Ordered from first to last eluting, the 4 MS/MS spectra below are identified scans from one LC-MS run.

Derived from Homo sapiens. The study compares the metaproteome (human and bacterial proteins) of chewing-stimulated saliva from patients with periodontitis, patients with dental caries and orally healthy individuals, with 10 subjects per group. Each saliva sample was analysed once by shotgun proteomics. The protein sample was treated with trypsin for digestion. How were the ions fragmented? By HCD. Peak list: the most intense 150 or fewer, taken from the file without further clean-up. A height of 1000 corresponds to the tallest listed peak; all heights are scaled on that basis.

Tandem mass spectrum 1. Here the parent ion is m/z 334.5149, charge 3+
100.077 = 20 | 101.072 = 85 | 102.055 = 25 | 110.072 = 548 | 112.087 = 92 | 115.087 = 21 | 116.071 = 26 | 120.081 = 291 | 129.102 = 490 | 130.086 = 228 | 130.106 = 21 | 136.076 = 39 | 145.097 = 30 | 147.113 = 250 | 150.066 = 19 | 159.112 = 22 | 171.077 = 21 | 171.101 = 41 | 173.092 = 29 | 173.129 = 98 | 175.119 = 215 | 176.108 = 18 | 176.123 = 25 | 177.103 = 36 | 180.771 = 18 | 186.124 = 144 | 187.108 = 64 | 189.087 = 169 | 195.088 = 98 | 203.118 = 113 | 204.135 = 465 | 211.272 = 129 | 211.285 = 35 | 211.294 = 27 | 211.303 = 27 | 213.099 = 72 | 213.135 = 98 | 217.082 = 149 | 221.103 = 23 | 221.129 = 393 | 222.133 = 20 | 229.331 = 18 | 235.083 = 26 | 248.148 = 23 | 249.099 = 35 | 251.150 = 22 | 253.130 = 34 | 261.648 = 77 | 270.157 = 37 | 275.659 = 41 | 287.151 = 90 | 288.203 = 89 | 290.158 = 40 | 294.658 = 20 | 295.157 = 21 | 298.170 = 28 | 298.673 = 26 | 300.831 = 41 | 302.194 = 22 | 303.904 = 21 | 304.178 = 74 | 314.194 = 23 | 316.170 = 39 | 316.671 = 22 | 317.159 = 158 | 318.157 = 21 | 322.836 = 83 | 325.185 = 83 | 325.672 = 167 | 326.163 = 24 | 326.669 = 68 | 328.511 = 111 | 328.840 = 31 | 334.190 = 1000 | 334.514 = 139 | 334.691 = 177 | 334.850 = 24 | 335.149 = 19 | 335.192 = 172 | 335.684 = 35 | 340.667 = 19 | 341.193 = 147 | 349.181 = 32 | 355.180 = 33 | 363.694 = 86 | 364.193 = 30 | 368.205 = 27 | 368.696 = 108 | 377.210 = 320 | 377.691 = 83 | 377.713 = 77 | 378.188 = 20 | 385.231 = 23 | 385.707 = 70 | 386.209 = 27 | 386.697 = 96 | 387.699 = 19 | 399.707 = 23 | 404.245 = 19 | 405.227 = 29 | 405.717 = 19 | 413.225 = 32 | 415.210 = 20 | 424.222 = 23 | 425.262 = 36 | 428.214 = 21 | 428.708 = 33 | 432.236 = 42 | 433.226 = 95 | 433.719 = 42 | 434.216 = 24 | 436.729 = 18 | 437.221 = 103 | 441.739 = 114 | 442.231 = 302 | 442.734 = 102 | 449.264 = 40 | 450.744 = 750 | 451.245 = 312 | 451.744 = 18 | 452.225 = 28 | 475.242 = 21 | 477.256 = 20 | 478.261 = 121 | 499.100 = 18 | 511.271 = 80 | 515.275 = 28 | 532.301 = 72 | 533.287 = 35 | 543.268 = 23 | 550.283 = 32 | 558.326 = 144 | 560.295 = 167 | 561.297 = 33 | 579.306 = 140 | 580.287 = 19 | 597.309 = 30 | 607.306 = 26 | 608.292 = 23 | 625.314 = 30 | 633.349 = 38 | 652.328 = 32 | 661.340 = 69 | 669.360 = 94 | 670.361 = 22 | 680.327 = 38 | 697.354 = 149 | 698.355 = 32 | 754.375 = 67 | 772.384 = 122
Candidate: TFRQQHGK (99%)
Modifications: none
Annotated peaks:
147.113 y1
204.135 y2
341.193 y3
171.101 y3²⁺
597.309 y5
377.210 y6²⁺
450.744 y7²⁺
300.831 y7³⁺
405.227 b3
203.118 b3²⁺
533.287 b4
661.340 b5
399.707 b6²⁺
428.214 b7²⁺
129.102 y1-H2O
130.086 y1-NH3
186.124 y2-H2O
187.108 y2-NH3
451.245 y4-H2O
452.225 y4-NH3
580.287 y5-NH3
368.696 y6-NH3²⁺
442.231 y7-NH3²⁺
515.275 b4-H2O
221.129 a2
633.349 a5
328.511 parent-H2O³⁺
328.840 parent-NH3³⁺
334.514 parent³⁺
195.088 int. HG
304.178 int. FR
413.225 int. RQQ
432.236 int. FRQ
550.283 int. RQQH
560.295 int. FRQQ
101.072 imm. Q
110.072 imm. H
112.087 imm. R-NH3
120.081 imm. F
130.106 y1-H2O 13C
222.133 a2 13C
334.850 parent³⁺ 13C
377.713 y6²⁺ 13C
442.734 y7-NH3²⁺ 13C
561.297 int. FRQQ 13C

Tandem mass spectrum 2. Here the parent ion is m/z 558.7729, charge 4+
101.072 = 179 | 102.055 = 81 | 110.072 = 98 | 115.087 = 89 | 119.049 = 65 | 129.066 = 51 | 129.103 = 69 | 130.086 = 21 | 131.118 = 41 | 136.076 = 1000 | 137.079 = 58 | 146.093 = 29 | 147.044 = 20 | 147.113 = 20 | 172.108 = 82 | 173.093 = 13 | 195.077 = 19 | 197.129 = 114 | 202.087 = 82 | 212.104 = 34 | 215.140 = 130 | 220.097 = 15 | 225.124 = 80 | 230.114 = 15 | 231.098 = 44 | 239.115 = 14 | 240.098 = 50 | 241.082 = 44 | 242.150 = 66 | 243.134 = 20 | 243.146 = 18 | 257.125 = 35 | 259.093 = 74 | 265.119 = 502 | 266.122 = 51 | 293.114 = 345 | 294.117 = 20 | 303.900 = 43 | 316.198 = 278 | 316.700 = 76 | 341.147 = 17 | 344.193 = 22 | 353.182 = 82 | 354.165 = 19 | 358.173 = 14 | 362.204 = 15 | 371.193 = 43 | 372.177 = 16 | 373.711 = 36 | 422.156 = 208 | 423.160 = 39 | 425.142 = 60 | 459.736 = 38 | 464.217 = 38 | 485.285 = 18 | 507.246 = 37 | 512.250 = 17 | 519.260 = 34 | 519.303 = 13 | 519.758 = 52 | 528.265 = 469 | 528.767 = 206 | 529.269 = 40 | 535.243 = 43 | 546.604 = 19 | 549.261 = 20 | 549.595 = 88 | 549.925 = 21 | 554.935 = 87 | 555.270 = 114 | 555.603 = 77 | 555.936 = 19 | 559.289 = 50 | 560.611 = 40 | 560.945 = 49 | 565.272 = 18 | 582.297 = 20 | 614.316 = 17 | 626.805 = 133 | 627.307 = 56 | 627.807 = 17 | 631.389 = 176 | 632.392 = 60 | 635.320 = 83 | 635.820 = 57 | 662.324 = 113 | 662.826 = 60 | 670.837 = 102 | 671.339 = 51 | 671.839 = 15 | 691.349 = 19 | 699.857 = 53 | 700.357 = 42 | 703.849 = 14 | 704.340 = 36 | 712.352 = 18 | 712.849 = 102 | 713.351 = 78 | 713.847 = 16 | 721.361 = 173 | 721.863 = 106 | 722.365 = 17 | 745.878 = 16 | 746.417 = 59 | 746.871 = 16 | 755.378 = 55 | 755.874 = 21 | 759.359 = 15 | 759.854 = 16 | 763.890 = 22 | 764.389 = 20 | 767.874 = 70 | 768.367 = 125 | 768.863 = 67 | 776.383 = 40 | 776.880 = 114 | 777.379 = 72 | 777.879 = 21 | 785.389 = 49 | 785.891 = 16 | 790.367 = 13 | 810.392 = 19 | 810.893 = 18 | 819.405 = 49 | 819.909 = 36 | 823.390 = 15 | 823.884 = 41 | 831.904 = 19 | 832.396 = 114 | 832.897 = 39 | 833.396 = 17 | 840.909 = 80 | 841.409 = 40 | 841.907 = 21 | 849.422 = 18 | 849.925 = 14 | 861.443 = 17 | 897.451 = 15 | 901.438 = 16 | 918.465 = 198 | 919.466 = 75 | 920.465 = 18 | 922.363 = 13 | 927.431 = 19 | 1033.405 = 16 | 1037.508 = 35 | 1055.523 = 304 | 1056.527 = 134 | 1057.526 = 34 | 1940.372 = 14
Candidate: YEELQQTAGR[+0.9840]HGDDLRNTK (99%)
Modifications: citrullination on R10
Annotated peaks:
147.113 y1
362.204 y3
631.389 y5
316.198 y5²⁺
746.417 y6
373.711 y6²⁺
861.443 y7
918.465 y8
459.736 y8²⁺
1055.523 y9
528.265 y9²⁺
635.320 y11²⁺
670.837 y12²⁺
721.361 y13²⁺
785.389 y14²⁺
849.422 y15²⁺
293.114 b2
422.156 b3
535.243 b4
129.103 y1-H2O
130.086 y1-NH3
344.193 y3-H2O
173.093 y3-NH3²⁺
901.438 y8-NH3
1037.508 y9-H2O
519.260 y9-H2O²⁺
519.758 y9-NH3²⁺
626.805 y11-NH3²⁺
662.324 y12-NH3²⁺
712.352 y13-H2O²⁺
712.849 y13-NH3²⁺
776.383 y14-H2O²⁺
776.880 y14-NH3²⁺
840.909 y15-NH3²⁺
897.451 y16-NH3²⁺
927.431 b16-NH3²⁺
265.119 a2
507.246 a4
129.066 int. AG
212.104 int. QT-H2O
215.140 int. EL-CO
225.124 int. EL-H2O
230.114 int. QT
231.098 int. EE-CO
241.082 int. EE-H2O
242.150 int. LQ
243.134 int. EL
257.125 int. QQ
259.093 int. EE
353.182 int. ELQ-H2O
354.165 int. EEL-H2O
358.173 int. QQT
371.193 int. ELQ
372.177 int. EEL
425.142 int. HGDD
485.285 int. LRNT
101.072 imm. Q
102.055 imm. E
110.072 imm. H
136.076 imm. Y
137.079 imm. Y 13C
266.122 a2 13C
294.117 b2 13C
316.700 y5²⁺ 13C
423.160 b3 13C
528.767 y9²⁺ 13C
529.269 y9²⁺ 13C2
627.307 y11-NH3²⁺ 13C
627.807 y11-NH3²⁺ 13C2
632.392 y5 13C
635.820 y11²⁺ 13C
662.826 y12-NH3²⁺ 13C
671.339 y12²⁺ 13C
671.839 y12²⁺ 13C2
713.351 y13-NH3²⁺ 13C
713.847 y13-NH3²⁺ 13C2
721.863 y13²⁺ 13C
722.365 y13²⁺ 13C2
777.379 y14-NH3²⁺ 13C
777.879 y14-NH3²⁺ 13C2
785.891 y14²⁺ 13C
841.409 y15-NH3²⁺ 13C
841.907 y15-NH3²⁺ 13C2
849.925 y15²⁺ 13C
919.466 y8 13C
920.465 y8 13C2
1056.527 y9 13C
1057.526 y9 13C2

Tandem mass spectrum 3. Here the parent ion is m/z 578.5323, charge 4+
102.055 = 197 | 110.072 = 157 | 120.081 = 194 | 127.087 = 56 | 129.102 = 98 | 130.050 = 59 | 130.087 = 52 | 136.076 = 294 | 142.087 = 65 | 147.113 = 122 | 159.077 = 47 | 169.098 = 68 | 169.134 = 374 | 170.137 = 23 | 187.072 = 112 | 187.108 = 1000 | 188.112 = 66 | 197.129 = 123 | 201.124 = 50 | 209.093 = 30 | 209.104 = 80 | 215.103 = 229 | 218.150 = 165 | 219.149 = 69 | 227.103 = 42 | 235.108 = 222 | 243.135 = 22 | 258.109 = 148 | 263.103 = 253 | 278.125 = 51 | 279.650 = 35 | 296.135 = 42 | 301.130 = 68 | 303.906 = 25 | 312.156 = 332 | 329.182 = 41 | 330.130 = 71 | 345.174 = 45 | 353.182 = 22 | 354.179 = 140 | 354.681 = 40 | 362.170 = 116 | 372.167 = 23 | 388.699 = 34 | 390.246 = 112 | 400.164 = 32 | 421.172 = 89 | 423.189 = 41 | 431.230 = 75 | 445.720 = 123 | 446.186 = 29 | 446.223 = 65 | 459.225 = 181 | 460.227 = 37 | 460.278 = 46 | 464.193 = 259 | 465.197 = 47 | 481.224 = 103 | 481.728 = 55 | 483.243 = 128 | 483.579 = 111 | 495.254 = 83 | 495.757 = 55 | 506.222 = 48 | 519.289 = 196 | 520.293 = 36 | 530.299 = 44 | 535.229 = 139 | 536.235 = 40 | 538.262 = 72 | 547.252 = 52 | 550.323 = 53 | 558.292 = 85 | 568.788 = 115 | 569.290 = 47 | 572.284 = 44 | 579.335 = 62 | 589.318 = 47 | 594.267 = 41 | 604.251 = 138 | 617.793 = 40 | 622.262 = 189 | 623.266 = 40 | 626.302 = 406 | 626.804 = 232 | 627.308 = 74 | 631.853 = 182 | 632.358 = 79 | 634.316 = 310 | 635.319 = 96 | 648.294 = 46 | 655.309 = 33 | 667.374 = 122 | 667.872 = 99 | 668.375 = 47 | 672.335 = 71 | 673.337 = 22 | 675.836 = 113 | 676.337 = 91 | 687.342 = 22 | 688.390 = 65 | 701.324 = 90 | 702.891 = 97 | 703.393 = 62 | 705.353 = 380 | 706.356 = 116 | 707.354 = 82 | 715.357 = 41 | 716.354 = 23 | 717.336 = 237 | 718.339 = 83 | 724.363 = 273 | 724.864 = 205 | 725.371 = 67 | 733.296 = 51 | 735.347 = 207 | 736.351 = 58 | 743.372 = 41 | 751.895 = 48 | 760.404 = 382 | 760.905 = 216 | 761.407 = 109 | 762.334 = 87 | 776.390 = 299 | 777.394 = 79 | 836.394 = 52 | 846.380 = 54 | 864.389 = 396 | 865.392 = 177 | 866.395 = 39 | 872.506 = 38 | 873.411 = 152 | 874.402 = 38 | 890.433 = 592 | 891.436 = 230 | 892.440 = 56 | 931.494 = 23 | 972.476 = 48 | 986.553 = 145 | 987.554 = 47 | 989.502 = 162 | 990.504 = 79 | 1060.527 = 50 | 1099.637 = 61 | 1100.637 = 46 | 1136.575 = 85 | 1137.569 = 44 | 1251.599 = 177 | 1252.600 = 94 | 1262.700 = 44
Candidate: YYHASLEPVDFVNAADESRK (99%)
Modifications: none
Annotated peaks:
147.113 y1
390.246 y3
519.289 y4
634.316 y5
705.353 y6
353.182 y6²⁺
776.390 y7
388.699 y7²⁺
890.433 y8
445.720 y8²⁺
989.502 y9
495.254 y9²⁺
1136.575 y10
568.788 y10²⁺
1251.599 y11
626.302 y11²⁺
675.836 y12²⁺
724.363 y13²⁺
483.243 y13³⁺
464.193 b3
535.229 b4
622.262 b5
735.347 b6
864.389 b7
481.224 b8²⁺
129.102 y1-H2O
130.087 y1-NH3
687.342 y6-H2O
873.411 y8-NH3
972.476 y9-NH3
617.793 y11-NH3²⁺
715.357 y13-H2O²⁺
446.186 b3-H2O
604.251 b5-H2O
717.336 b6-H2O
846.380 b7-H2O
594.267 a5
707.354 a6
836.394 a7
159.077 int. AS
169.134 int. PV-CO
187.072 int. AD
187.108 int. VD-CO
197.129 int. PV
201.124 int. SL
209.093 int. EP-H2O
209.104 int. HA
215.103 int. VD
227.103 int. EP
235.108 int. DF-CO
243.135 int. LE
258.109 int. AAD
263.103 int. DF
278.125 int. HAS-H2O
296.135 int. HAS
301.130 int. YH
312.156 int. PVD
362.170 int. VDF
372.167 int. YHA
459.225 int. PVDF
558.292 int. PVDFV
672.335 int. PVDFVN
102.055 imm. E
110.072 imm. H
120.081 imm. F
136.076 imm. Y
170.137 int. PV-CO 13C
188.112 int. VD-CO 13C
446.223 y8²⁺ 13C
460.227 int. PVDF 13C
465.197 b3 13C
481.728 b8²⁺ 13C
483.579 y13³⁺ 13C
495.757 y9²⁺ 13C
520.293 y4 13C
536.235 b4 13C
569.290 y10²⁺ 13C
623.266 b5 13C
626.804 y11²⁺ 13C
627.308 y11²⁺ 13C2
635.319 y5 13C
673.337 int. PVDFVN 13C
676.337 y12²⁺ 13C
706.356 y6 13C
718.339 b6-H2O 13C
724.864 y13²⁺ 13C
725.371 y13²⁺ 13C2
736.351 b6 13C
777.394 y7 13C
865.392 b7 13C
866.395 b7 13C2
891.436 y8 13C
892.440 y8 13C2
990.504 y9 13C
1137.569 y10 13C
1252.600 y11 13C

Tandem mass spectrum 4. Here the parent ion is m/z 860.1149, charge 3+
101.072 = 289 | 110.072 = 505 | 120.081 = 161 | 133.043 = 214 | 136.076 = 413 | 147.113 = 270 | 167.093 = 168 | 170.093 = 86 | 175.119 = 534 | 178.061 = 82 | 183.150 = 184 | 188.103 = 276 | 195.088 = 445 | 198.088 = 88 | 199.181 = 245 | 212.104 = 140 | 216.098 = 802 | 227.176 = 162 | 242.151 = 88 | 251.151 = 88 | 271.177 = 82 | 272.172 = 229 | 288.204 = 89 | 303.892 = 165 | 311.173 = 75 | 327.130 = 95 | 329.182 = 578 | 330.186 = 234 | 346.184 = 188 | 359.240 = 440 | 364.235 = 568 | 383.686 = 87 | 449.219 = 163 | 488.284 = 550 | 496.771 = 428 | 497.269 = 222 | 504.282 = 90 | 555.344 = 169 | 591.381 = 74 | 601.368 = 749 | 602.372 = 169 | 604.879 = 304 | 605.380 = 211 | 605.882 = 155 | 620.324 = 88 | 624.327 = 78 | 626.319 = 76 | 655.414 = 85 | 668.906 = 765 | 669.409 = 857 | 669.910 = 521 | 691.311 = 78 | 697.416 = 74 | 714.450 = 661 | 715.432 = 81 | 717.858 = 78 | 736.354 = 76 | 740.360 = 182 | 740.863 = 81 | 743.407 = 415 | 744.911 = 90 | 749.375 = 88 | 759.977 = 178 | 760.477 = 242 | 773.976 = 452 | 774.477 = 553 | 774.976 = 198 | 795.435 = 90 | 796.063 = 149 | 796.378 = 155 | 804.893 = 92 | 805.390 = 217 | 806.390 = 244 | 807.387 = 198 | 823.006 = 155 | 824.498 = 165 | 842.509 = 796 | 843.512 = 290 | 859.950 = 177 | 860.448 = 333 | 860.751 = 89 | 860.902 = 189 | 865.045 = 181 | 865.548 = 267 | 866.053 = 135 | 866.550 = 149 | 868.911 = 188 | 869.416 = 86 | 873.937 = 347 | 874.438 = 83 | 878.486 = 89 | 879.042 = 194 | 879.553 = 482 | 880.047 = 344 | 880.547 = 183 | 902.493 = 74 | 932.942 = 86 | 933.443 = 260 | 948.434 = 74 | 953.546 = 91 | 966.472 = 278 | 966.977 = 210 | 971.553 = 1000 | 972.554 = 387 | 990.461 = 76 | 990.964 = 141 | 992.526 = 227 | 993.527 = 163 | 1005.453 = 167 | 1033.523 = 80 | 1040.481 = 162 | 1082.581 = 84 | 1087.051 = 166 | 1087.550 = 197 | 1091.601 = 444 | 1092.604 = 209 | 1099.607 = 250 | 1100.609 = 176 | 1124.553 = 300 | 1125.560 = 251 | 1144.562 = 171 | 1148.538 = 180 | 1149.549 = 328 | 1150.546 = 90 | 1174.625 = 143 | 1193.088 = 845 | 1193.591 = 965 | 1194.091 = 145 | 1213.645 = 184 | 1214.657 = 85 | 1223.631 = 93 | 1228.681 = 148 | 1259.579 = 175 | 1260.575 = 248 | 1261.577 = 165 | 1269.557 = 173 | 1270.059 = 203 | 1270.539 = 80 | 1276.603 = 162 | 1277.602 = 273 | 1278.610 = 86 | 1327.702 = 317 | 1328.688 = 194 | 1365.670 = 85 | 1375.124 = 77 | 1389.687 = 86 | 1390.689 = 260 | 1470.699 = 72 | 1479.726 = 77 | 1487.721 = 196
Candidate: LLHLTHYNVC[+57.0215]NNQEQLLEALR (99%)
Modifications: carbamidomethylation on C10
Annotated peaks:
175.119 y1
288.204 y2
359.240 y3
488.284 y4
601.368 y5
714.450 y6
842.509 y7
971.553 y8
1099.607 y9
1213.645 y10
1327.702 y11
1487.721 y12
227.176 b2
364.235 b3
715.432 b6
878.486 b7
992.526 b8
496.771 b8²⁺
1091.601 b9
626.319 b10²⁺
1365.670 b11
1479.726 b12
740.360 b12²⁺
868.911 b14²⁺
932.942 b15²⁺
271.177 y2-NH3
824.498 y7-H2O
953.546 y8-H2O
1082.581 y9-NH3
1470.699 y12-NH3
697.416 b6-H2O
199.181 a2
101.072 imm. Q
110.072 imm. H
133.043 imm. C(cam)
136.076 imm. Y
497.269 b8²⁺ 13C
602.372 y5 13C
740.863 b12²⁺ 13C
843.512 y7 13C
869.416 b14²⁺ 13C
972.554 y8 13C
993.527 b8 13C
1092.604 b9 13C
1100.609 y9 13C
1214.657 y10 13C